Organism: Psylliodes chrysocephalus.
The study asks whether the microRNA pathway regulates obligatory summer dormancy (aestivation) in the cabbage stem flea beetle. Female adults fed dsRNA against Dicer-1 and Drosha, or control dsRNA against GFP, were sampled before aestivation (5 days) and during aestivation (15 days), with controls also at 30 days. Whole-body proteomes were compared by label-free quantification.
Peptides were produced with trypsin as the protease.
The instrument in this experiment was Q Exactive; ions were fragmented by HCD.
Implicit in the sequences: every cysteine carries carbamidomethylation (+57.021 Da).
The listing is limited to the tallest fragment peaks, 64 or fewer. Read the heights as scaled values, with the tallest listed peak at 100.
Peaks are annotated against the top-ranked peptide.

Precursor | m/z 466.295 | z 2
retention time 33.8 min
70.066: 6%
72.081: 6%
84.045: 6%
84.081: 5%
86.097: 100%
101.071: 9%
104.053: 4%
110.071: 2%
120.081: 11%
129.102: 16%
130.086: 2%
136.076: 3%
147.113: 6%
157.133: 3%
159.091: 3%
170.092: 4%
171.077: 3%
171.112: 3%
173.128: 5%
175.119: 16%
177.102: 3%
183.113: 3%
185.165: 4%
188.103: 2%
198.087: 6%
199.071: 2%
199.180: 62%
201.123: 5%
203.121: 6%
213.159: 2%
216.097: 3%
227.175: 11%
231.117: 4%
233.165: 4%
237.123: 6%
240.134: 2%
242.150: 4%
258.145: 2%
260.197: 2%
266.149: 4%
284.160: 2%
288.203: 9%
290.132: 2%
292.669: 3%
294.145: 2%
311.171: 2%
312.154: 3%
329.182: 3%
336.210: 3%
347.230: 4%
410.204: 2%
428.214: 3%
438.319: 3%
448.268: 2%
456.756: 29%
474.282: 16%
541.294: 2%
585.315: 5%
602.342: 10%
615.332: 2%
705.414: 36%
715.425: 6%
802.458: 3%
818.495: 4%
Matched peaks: 147.113 y1 +K, 260.197 y2 +I, 347.230 y3 +S, 705.414 y7, 818.495 y8 +I, 227.175 b2 +LI, 129.102 y1-H2O, 130.086 y1-NH3, 199.180 a2, 171.112 internal IG, 173.128 internal SL-CO, 183.113 internal SL-H2O, 201.123 internal SL, 240.134 internal IGS-H2O, 258.145 internal IGS, 84.081 K-NH3 immonium, 86.097 L/I immonium
Match: LIGSLTSIK
Posterior probability: 99%
Molecular formula: C42H78N10O13 | Monoisotopic mass: 930.5750 Da | Matched intensity: 53% | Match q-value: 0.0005 | Protein: Mitochondrial import inner membrane translocase subunit tim17 (PSYICH_LOCUS1510, A0A9P0CES1) | Protein positions: 48-56 | Species: Psylliodes chrysocephalus